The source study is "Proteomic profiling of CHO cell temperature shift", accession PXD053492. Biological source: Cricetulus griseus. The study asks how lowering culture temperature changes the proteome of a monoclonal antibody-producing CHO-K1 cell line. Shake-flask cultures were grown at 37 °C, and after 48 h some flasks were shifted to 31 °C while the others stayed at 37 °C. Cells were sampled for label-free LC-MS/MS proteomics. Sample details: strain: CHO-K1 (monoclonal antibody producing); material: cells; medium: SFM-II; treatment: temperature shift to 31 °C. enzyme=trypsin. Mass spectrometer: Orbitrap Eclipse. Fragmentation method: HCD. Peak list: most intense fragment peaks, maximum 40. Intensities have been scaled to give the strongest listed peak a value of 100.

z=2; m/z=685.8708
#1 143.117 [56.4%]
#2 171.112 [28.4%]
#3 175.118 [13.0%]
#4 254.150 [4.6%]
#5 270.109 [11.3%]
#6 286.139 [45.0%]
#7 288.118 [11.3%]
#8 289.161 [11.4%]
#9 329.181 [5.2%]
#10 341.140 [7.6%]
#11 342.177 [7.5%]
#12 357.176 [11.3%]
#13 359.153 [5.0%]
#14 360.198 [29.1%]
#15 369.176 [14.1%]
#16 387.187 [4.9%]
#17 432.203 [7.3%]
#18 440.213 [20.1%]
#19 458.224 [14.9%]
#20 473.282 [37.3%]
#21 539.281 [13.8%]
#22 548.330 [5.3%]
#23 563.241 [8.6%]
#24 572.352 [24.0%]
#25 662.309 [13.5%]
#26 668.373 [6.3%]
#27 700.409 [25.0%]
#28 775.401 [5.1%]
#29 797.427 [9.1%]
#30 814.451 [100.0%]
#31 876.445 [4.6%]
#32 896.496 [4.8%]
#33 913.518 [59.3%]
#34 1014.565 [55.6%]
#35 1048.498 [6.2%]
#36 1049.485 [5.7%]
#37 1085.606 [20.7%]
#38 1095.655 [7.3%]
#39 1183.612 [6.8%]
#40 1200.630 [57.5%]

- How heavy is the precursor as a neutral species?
  It is 1369.727 Da, since (m/z − 1.00728) × 2 gives that value.

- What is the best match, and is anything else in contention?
  AVDATVNQVLANR
Reliability: 0.99
Alternative assignments: none

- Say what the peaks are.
  y7 814.451; y8 913.518; y11 1200.630; a2 143.117; y9 1014.565; b3 286.139; y4 473.282; y3 360.198; b2 171.112; y6 700.409; y5 572.352; y10 1085.606; b5-H2O 440.213; b5 458.224; b6-H2O 539.281; y1 175.118; y2 289.161; int(DAT-H2O) 270.109; b4 357.176; int(DAT) 288.118; y7-NH3 797.427; int(VNQ) 342.177; y11-NH3 1183.612; a4 329.181; int(VDAT) 387.187; y8-NH3 896.496

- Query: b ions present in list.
  b2, b3, b4 and b5.

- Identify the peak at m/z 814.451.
  The peak at m/z 814.451 is y7: the last 7 residues (NQVLANR), charge 1+.

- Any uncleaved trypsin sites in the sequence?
  The peptide contains none.